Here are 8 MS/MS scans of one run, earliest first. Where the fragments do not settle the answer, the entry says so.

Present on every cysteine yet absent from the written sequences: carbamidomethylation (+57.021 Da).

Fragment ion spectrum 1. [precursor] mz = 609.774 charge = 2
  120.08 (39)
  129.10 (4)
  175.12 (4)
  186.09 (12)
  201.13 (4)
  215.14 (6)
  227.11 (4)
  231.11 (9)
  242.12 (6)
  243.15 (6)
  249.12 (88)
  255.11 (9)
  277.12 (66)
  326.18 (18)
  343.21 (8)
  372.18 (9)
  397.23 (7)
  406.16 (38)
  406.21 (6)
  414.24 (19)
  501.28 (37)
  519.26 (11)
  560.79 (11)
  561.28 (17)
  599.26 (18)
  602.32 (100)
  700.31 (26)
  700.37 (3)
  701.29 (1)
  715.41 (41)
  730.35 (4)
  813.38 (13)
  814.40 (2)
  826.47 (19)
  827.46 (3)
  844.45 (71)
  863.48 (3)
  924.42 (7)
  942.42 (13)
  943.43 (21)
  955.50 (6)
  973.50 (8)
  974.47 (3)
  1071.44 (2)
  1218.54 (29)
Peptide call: FEELTSAVS(ph)R 98%
Peaks accounted for:
  120.08 (39) <imm F>
  129.10 (4) <?>
  175.12 (4) <y1>
  186.09 (12) <?>
  201.13 (4) <?>
  215.14 (6) <int. LT>
  227.11 (4) <?>
  231.11 (9) <?>
  242.12 (6) <?>
  243.15 (6) <?>
  249.12 (88) <a2>
  255.11 (9) <?>
  277.12 (66) <b2>
  326.18 (18) <?>
  343.21 (8) <y3-H3PO4>
  372.18 (9) <int. EEL>
  397.23 (7) <?>
  406.16 (38) <b3>
  406.21 (6) <?>
  414.24 (19) <y4-H3PO4>
  501.28 (37) <y5-H3PO4>
  519.26 (11) <?>
  560.79 (11) <prec-H3PO4++>
  561.28 (17) <?>
  599.26 (18) <y5>
  602.32 (100) <y6-H3PO4>
  700.31 (26) <y6>
  700.37 (3) <?>
  701.29 (1) <?>
  715.41 (41) <y7-H3PO4>
  730.35 (4) <?>
  813.38 (13) <y7>
  814.40 (2) <?>
  826.47 (19) <?>
  827.46 (3) <?>
  844.45 (71) <y8-H3PO4>
  863.48 (3) <?>
  924.42 (7) <y8-H2O>
  942.42 (13) <y8>
  943.43 (21) <?>
  955.50 (6) <?>
  973.50 (8) <y9-H3PO4>
  974.47 (3) <?>
  1071.44 (2) <?>
  1218.54 (29) <prec>

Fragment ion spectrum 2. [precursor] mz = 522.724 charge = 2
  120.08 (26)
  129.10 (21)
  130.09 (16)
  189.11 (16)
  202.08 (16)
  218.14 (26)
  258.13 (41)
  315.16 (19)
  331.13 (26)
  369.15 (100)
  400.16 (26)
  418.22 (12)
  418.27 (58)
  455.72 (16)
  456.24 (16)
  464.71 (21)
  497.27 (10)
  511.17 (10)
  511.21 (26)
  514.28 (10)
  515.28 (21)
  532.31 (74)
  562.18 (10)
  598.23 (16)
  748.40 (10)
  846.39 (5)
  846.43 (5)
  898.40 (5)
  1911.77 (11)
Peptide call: (pyro)-QSS(ph)FNSLAK 90%; else (pyro)-QS(ph)SFNSLAK 5%
Too few site-determining ions to place the modification firmly.
Peaks accounted for (top candidate):
  120.08 (26) <imm F>
  129.10 (21) <y1-H2O>
  130.09 (16) <y1-NH3>
  189.11 (16) <?>
  202.08 (16) <?>
  218.14 (26) <?>
  258.13 (41) <?>
  315.16 (19) <?>
  331.13 (26) <?>
  369.15 (100) <?>
  400.16 (26) <?>
  418.22 (12) <y8-H3PO4++>
  418.27 (58) <y4>
  455.72 (16) <?>
  456.24 (16) <?>
  464.71 (21) <?>
  497.27 (10) <?>
  511.17 (10) <?>
  511.21 (26) <?>
  514.28 (10) <?>
  515.28 (21) <y5-NH3>
  532.31 (74) <y5>
  562.18 (10) <?>
  598.23 (16) <?>
  748.40 (10) <y7-H3PO4>
  846.39 (5) <y7>
  846.43 (5) <?>
  898.40 (5) <?>
  1911.77 (11) <?>

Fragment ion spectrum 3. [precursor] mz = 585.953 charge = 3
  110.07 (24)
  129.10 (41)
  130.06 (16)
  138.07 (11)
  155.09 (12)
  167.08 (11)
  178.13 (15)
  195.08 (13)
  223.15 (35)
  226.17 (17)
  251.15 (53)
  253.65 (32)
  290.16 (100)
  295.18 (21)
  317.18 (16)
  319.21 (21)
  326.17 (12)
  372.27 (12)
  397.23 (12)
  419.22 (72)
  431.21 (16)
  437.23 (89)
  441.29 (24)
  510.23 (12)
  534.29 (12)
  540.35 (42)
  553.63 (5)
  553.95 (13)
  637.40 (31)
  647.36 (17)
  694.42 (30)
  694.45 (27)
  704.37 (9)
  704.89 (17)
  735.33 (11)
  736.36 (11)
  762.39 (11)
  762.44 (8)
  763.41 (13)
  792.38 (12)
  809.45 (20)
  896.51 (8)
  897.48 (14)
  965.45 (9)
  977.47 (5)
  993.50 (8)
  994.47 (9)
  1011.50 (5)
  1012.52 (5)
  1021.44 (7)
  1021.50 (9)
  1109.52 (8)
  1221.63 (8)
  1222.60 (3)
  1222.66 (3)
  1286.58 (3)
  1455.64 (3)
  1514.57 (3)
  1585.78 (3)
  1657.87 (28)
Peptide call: HIWPLDSDGPVS(ph)PKK 99%
Peaks accounted for:
  110.07 (24) <imm H>
  129.10 (41) <y1-H2O>
  130.06 (16) <?>
  138.07 (11) <?>
  155.09 (12) <?>
  167.08 (11) <?>
  178.13 (15) <?>
  195.08 (13) <?>
  223.15 (35) <a2>
  226.17 (17) <?>
  251.15 (53) <b2>
  253.65 (32) <?>
  290.16 (100) <?>
  295.18 (21) <?>
  317.18 (16) <?>
  319.21 (21) <y6-H3PO4++>
  326.17 (12) <?>
  372.27 (12) <?>
  397.23 (12) <?>
  419.22 (72) <b3-H2O>
  431.21 (16) <?>
  437.23 (89) <b3>
  441.29 (24) <y4-H3PO4>
  510.23 (12) <?>
  534.29 (12) <b4>
  540.35 (42) <y5-H3PO4>
  553.63 (5) <?>
  553.95 (13) <?>
  637.40 (31) <y6-H3PO4>
  647.36 (17) <b5>
  694.42 (30) <y7-H3PO4>
  694.45 (27) <?>
  704.37 (9) <y13-H3PO4++>
  704.89 (17) <?>
  735.33 (11) <?>
  736.36 (11) <?>
  762.39 (11) <b6>
  762.44 (8) <?>
  763.41 (13) <?>
  792.38 (12) <?>
  809.45 (20) <y8-H3PO4>
  896.51 (8) <?>
  897.48 (14) <?>
  965.45 (9) <?>
  977.47 (5) <?>
  993.50 (8) <?>
  994.47 (9) <y9>
  1011.50 (5) <y10-H3PO4>
  1012.52 (5) <?>
  1021.44 (7) <?>
  1021.50 (9) <?>
  1109.52 (8) <?>
  1221.63 (8) <y12-H3PO4>
  1222.60 (3) <?>
  1222.66 (3) <?>
  1286.58 (3) <?>
  1455.64 (3) <?>
  1514.57 (3) <?>
  1585.78 (3) <?>
  1657.87 (28) <?>

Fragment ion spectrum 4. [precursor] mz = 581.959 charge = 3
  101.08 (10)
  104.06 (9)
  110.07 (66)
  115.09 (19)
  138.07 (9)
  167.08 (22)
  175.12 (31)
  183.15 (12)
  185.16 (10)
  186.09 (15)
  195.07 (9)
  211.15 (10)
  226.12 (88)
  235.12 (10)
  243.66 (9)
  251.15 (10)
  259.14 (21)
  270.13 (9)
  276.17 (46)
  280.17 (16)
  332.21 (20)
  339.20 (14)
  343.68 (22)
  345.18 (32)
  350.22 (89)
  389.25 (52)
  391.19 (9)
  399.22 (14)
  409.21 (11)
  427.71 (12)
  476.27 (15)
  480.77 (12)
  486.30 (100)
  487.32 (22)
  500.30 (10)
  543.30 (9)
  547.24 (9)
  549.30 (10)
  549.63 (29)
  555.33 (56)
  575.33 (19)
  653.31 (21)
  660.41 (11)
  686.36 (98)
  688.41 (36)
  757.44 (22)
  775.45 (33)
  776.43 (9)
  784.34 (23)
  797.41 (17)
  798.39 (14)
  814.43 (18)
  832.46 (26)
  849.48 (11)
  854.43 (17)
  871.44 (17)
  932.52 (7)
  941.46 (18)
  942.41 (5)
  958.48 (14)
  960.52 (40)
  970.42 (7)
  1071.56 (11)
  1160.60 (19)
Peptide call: VLHPQLSGQMS(ph)PLTR 99%
Peaks accounted for:
  101.08 (10) <?>
  104.06 (9) <?>
  110.07 (66) <imm H>
  115.09 (19) <?>
  138.07 (9) <?>
  167.08 (22) <?>
  175.12 (31) <y1>
  183.15 (12) <?>
  185.16 (10) <a2>
  186.09 (15) <int. GQ>
  195.07 (9) <?>
  211.15 (10) <int. PL>
  226.12 (88) <int. PQ>
  235.12 (10) <?>
  243.66 (9) <y4++>
  251.15 (10) <?>
  259.14 (21) <y2-NH3>
  270.13 (9) <?>
  276.17 (46) <y2>
  280.17 (16) <?>
  332.21 (20) <b3-H2O>
  339.20 (14) <?>
  343.68 (22) <y6-H3PO4++>
  345.18 (32) <?>
  350.22 (89) <b3>
  389.25 (52) <y3>
  391.19 (9) <?>
  399.22 (14) <?>
  409.21 (11) <?>
  427.71 (12) <?>
  476.27 (15) <int. LHPQ>
  480.77 (12) <b9++>
  486.30 (100) <y4>
  487.32 (22) <?>
  500.30 (10) <?>
  543.30 (9) <?>
  547.24 (9) <?>
  549.30 (10) <prec-H3PO4+++>
  549.63 (29) <?>
  555.33 (56) <y5-H3PO4>
  575.33 (19) <b5>
  653.31 (21) <y5>
  660.41 (11) <?>
  686.36 (98) <y6-H3PO4>
  688.41 (36) <b6>
  757.44 (22) <b7-H2O>
  775.45 (33) <b7>
  776.43 (9) <?>
  784.34 (23) <y6>
  797.41 (17) <?>
  798.39 (14) <?>
  814.43 (18) <y7-H3PO4>
  832.46 (26) <b8>
  849.48 (11) <?>
  854.43 (17) <?>
  871.44 (17) <y8-H3PO4>
  932.52 (7) <?>
  941.46 (18) <?>
  942.41 (5) <?>
  958.48 (14) <y9-H3PO4>
  960.52 (40) <b9>
  970.42 (7) <?>
  1071.56 (11) <y10-H3PO4>
  1160.60 (19) <b11-H3PO4>

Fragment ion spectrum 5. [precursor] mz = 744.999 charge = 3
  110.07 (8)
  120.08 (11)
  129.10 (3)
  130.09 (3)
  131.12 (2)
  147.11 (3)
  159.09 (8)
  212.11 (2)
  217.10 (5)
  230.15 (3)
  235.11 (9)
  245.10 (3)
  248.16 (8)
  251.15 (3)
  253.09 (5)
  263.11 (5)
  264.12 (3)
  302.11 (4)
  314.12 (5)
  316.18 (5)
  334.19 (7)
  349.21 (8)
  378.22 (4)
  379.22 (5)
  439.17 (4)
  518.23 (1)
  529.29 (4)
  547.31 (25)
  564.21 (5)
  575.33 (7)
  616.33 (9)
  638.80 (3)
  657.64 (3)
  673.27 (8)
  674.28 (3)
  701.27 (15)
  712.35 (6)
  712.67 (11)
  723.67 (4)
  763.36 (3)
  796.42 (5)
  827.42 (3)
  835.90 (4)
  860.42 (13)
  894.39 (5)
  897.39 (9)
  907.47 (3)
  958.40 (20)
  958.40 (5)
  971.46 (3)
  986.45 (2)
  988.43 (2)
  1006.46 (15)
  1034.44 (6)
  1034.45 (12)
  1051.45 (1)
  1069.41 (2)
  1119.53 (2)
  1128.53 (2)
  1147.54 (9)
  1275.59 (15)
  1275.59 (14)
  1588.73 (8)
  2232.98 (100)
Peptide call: FDWDHPVHLQPM(ox)S(ph)PTTTK 98%
Peaks accounted for:
  110.07 (8) <imm H>
  120.08 (11) <imm F>
  129.10 (3) <?>
  130.09 (3) <y1-NH3>
  131.12 (2) <?>
  147.11 (3) <y1>
  159.09 (8) <imm W>
  212.11 (2) <?>
  217.10 (5) <?>
  230.15 (3) <y2-H2O>
  235.11 (9) <?>
  245.10 (3) <int. PM(ox)>
  248.16 (8) <y2>
  251.15 (3) <int. HL>
  253.09 (5) <int. DH>
  263.11 (5) <b2>
  264.12 (3) <?>
  302.11 (4) <int. DW>
  314.12 (5) <?>
  316.18 (5) <?>
  334.19 (7) <int. HPV>
  349.21 (8) <y3>
  378.22 (4) <?>
  379.22 (5) <?>
  439.17 (4) <?>
  518.23 (1) <?>
  529.29 (4) <y5-H2O>
  547.31 (25) <y5>
  564.21 (5) <b4>
  575.33 (7) <int. PVHLQ>
  616.33 (9) <y6-H3PO4>
  638.80 (3) <?>
  657.64 (3) <?>
  673.27 (8) <?>
  674.28 (3) <?>
  701.27 (15) <b5>
  712.35 (6) <?>
  712.67 (11) <?>
  723.67 (4) <prec-CH4SO+++>
  763.36 (3) <y7-H3PO4>
  796.42 (5) <?>
  827.42 (3) <?>
  835.90 (4) <?>
  860.42 (13) <y8-H3PO4>
  894.39 (5) <y8-CH4SO>
  897.39 (9) <b7>
  907.47 (3) <?>
  958.40 (20) <y8>
  958.40 (5) <?>
  971.46 (3) <?>
  986.45 (2) <?>
  988.43 (2) <?>
  1006.46 (15) <a8>
  1034.44 (6) <?>
  1034.45 (12) <b8>
  1051.45 (1) <?>
  1069.41 (2) <y9-NH3>
  1119.53 (2) <?>
  1128.53 (2) <?>
  1147.54 (9) <b9>
  1275.59 (15) <b10>
  1275.59 (14) <?>
  1588.73 (8) <b13-H3PO4>
  2232.98 (100) <prec>

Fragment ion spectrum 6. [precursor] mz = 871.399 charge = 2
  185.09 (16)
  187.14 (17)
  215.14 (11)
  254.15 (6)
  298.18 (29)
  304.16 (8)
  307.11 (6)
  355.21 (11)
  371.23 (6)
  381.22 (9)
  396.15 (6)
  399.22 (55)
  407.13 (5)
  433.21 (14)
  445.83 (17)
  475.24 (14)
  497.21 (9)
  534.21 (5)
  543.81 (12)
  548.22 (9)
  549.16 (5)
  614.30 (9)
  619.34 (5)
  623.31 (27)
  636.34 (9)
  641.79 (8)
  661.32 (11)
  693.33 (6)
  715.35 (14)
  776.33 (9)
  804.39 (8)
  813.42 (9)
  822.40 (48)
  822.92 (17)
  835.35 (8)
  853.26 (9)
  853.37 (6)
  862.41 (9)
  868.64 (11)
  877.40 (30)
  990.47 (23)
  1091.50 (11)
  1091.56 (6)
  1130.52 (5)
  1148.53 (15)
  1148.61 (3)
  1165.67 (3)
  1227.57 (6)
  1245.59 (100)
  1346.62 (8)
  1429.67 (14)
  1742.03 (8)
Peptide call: TLT(ph)TPGTLTDLDEER 90%; else TLTT(ph)PGTLTDLDEER 5%
Too few site-determining ions to place the modification firmly.
Peaks accounted for (top candidate):
  185.09 (16) <?>
  187.14 (17) <a2>
  215.14 (11) <b2>
  254.15 (6) <?>
  298.18 (29) <b3-H3PO4>
  304.16 (8) <y2>
  307.11 (6) <?>
  355.21 (11) <?>
  371.23 (6) <?>
  381.22 (9) <?>
  396.15 (6) <b3>
  399.22 (55) <b4-H3PO4>
  407.13 (5) <?>
  433.21 (14) <y3>
  445.83 (17) <?>
  475.24 (14) <?>
  497.21 (9) <b4>
  534.21 (5) <?>
  543.81 (12) <?>
  548.22 (9) <y4>
  549.16 (5) <?>
  614.30 (9) <y11-H2O++>
  619.34 (5) <?>
  623.31 (27) <y11++>
  636.34 (9) <?>
  641.79 (8) <?>
  661.32 (11) <y5>
  693.33 (6) <?>
  715.35 (14) <y13-H3PO4++>
  776.33 (9) <y6>
  804.39 (8) <?>
  813.42 (9) <?>
  822.40 (48) <prec-H3PO4++>
  822.92 (17) <?>
  835.35 (8) <?>
  853.26 (9) <?>
  853.37 (6) <?>
  862.41 (9) <?>
  868.64 (11) <?>
  877.40 (30) <y7>
  990.47 (23) <y8>
  1091.50 (11) <?>
  1091.56 (6) <?>
  1130.52 (5) <y10-H2O>
  1148.53 (15) <y10>
  1148.61 (3) <?>
  1165.67 (3) <?>
  1227.57 (6) <y11-H2O>
  1245.59 (100) <y11>
  1346.62 (8) <y12>
  1429.67 (14) <y13-H3PO4>
  1742.03 (8) <?>

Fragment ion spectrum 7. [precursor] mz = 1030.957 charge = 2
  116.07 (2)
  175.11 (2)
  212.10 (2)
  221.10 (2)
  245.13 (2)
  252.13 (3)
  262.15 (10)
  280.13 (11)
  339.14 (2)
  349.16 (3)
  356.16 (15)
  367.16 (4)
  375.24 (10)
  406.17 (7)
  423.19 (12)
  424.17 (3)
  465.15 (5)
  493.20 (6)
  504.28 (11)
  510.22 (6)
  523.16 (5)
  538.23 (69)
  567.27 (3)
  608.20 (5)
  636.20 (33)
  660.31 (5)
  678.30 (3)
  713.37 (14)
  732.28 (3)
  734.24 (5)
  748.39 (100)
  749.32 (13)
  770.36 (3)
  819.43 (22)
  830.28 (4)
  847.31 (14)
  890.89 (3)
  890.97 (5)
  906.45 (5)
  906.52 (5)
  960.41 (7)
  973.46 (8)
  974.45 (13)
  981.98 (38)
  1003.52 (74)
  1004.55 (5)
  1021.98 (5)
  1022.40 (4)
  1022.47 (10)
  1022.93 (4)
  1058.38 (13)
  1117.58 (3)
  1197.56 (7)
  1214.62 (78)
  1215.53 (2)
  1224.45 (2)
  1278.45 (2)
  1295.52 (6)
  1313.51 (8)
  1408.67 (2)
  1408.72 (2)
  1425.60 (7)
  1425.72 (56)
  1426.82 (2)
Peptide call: (ac)-AS(ph)PSGNPNPNPSAPFELSR 70%; else (ac)-ASPS(ph)GNPNPNPSAPFELSR 30%
Too few site-determining ions to place the modification firmly.
Peaks accounted for (top candidate):
  116.07 (2) <?>
  175.11 (2) <?>
  212.10 (2) <int. NP>
  221.10 (2) <?>
  245.13 (2) <?>
  252.13 (3) <?>
  262.15 (10) <y2>
  280.13 (11) <b3-H3PO4>
  339.14 (2) <?>
  349.16 (3) <?>
  356.16 (15) <int. PSGN>
  367.16 (4) <b4-H3PO4>
  375.24 (10) <y3>
  406.17 (7) <?>
  423.19 (12) <?>
  424.17 (3) <?>
  465.15 (5) <b4>
  493.20 (6) <?>
  504.28 (11) <y4>
  510.22 (6) <?>
  523.16 (5) <?>
  538.23 (69) <b6-H3PO4>
  567.27 (3) <?>
  608.20 (5) <?>
  636.20 (33) <b6>
  660.31 (5) <?>
  678.30 (3) <?>
  713.37 (14) <y13++>
  732.28 (3) <?>
  734.24 (5) <?>
  748.39 (100) <y6>
  749.32 (13) <b8-H3PO4>
  770.36 (3) <?>
  819.43 (22) <y7>
  830.28 (4) <b8-NH3>
  847.31 (14) <b8>
  890.89 (3) <?>
  890.97 (5) <?>
  906.45 (5) <?>
  906.52 (5) <?>
  960.41 (7) <b10-H3PO4>
  973.46 (8) <?>
  974.45 (13) <y18++>
  981.98 (38) <prec-H3PO4++>
  1003.52 (74) <y9>
  1004.55 (5) <?>
  1021.98 (5) <?>
  1022.40 (4) <?>
  1022.47 (10) <?>
  1022.93 (4) <?>
  1058.38 (13) <b10>
  1117.58 (3) <y10>
  1197.56 (7) <?>
  1214.62 (78) <y11>
  1215.53 (2) <b13-H3PO4>
  1224.45 (2) <b12-H2O>
  1278.45 (2) <?>
  1295.52 (6) <b13-H2O>
  1313.51 (8) <b13>
  1408.67 (2) <y13-NH3>
  1408.72 (2) <?>
  1425.60 (7) <?>
  1425.72 (56) <y13>
  1426.82 (2) <?>

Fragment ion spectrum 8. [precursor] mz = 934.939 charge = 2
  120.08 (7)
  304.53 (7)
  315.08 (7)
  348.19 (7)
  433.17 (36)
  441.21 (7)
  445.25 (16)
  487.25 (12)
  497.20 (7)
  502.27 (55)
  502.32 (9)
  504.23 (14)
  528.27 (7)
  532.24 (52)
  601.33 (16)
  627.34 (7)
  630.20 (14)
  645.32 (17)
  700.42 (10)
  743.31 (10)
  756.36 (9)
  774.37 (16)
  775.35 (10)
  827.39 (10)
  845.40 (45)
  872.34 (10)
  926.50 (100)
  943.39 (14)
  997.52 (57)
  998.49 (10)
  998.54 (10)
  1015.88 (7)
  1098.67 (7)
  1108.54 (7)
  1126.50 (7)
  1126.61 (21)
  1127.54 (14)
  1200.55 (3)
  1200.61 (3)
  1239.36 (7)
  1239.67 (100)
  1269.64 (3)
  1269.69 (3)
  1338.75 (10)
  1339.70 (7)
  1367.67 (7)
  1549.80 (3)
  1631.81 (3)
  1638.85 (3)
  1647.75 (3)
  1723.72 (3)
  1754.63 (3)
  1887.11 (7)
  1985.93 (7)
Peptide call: S(ph)ESFVLEAPEVVGPSNK 85%; else SES(ph)FVLEAPEVVGPSNK 10%
Too few site-determining ions to place the modification firmly.
Peaks accounted for (top candidate):
  120.08 (7) <imm F>
  304.53 (7) <?>
  315.08 (7) <?>
  348.19 (7) <y3>
  433.17 (36) <b4-H3PO4>
  441.21 (7) <?>
  445.25 (16) <y4>
  487.25 (12) <?>
  497.20 (7) <?>
  502.27 (55) <y5>
  502.32 (9) <?>
  504.23 (14) <?>
  528.27 (7) <?>
  532.24 (52) <b5-H3PO4>
  601.33 (16) <y6>
  627.34 (7) <?>
  630.20 (14) <?>
  645.32 (17) <b6-H3PO4>
  700.42 (10) <?>
  743.31 (10) <b6>
  756.36 (9) <?>
  774.37 (16) <b7-H3PO4>
  775.35 (10) <?>
  827.39 (10) <?>
  845.40 (45) <b8-H3PO4>
  872.34 (10) <b7>
  926.50 (100) <y9>
  943.39 (14) <b8>
  997.52 (57) <y10>
  998.49 (10) <?>
  998.54 (10) <?>
  1015.88 (7) <?>
  1098.67 (7) <?>
  1108.54 (7) <?>
  1126.50 (7) <?>
  1126.61 (21) <?>
  1127.54 (14) <?>
  1200.55 (3) <?>
  1200.61 (3) <?>
  1239.36 (7) <?>
  1239.67 (100) <y12>
  1269.64 (3) <b12-H3PO4>
  1269.69 (3) <?>
  1338.75 (10) <y13>
  1339.70 (7) <?>
  1367.67 (7) <?>
  1549.80 (3) <?>
  1631.81 (3) <?>
  1638.85 (3) <?>
  1647.75 (3) <?>
  1723.72 (3) <?>
  1754.63 (3) <?>
  1887.11 (7) <?>
  1985.93 (7) <?>

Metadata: The study asks how abscisic acid signalling through protein phosphorylation changes during after-ripening, when barley seed dormancy is lost. Phosphoproteomes of embryos from barley grains were compared. The sample: organism: Hordeum vulgare; material: seed embryo; extract: phosphopeptide enrichment (HAMMOC). Cleaved with trypsin. Data were collected on TripleTOF 5600.